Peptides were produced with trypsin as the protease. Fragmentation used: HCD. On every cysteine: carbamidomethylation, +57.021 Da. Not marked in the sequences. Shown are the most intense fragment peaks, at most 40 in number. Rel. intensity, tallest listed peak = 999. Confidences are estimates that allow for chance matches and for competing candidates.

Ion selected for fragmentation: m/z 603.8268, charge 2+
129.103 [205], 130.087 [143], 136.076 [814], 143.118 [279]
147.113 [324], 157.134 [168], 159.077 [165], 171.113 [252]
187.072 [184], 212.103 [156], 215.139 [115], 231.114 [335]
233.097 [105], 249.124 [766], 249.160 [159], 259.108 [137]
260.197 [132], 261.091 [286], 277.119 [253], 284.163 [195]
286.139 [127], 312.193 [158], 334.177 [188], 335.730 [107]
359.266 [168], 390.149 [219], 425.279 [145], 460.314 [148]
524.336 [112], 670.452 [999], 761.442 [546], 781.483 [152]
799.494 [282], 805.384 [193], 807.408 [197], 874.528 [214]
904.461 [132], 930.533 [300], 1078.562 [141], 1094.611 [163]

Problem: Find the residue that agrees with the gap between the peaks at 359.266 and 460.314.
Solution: The difference is 101.048, which corresponds to threonine (T), residue mass 101.048.

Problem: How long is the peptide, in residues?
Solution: Number of residues: 10.

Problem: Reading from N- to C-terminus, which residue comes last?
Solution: Lysine, written K.

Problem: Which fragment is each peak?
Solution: 147.11: y1 +K, 359.27: y3 +LV, 460.31: y4 +T, 670.45: y6 +PL, 335.73: y6^2, 799.49: y7 +E, 930.53: y8 +M, 277.12: b2 +EF, 129.10: y1-18, 130.09: y1-17, 781.48: y7-18, 259.11: b2-18, 390.15: b3-18, 249.12: a2, 215.14: LT internal, 233.10: ME-28 internal, 261.09: ME internal, 312.19: PLT internal, 425.28: PLTL internal

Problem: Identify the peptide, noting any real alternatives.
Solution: EFMEPLTLVK
Confidence: confident